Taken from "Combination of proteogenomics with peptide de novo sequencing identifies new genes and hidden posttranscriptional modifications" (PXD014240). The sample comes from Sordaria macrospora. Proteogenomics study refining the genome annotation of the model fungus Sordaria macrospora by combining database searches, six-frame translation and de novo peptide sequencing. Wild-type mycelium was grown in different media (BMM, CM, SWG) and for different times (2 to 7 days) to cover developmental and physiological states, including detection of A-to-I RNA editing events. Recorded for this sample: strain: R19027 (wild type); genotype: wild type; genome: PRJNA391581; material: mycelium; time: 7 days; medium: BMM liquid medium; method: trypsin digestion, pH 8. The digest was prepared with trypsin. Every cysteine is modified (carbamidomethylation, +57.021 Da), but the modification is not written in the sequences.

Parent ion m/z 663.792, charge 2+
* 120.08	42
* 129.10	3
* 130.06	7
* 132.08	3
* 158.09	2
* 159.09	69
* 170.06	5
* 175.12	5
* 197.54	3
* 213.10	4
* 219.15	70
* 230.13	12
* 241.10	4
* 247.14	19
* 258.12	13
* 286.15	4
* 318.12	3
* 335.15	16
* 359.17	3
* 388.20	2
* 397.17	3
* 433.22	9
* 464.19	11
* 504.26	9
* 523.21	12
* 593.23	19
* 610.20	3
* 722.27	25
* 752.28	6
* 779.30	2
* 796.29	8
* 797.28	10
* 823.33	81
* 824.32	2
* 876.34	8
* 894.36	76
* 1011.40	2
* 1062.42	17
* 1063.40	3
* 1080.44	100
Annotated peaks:
* 175.12 = y1+
* 335.15 = y2+
* 464.19 = y3+
* 593.23 = y4+
* 722.27 = y5+
* 823.33 = y6+
* 894.36 = y7+
* 1080.44 = y8+
* 247.14 = b2+
* 433.22 = b3+
* 504.26 = b4+
* 158.09 = y1-NH3+
* 318.12 = y2-NH3+
* 1062.42 = y8-H2O+
* 219.15 = a2+
* 230.13 = internal WA-CO
* 258.12 = internal WA
* 286.15 = internal VW
* 359.17 = internal WAT
* 159.09 = imm(W)
Matches: {"FVWATEEECR": "99%"}
Elemental formula: C58H83N15O19S; Cleavages seen: 8 of 9; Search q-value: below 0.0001; Protein: Nudix hydrolase domain-containing protein (SMACR_09214, A0A8S8ZK52); Protein positions: 178-187; Protein's organism: Sordaria macrospora; Order not fixed by the main ion series: F1-V2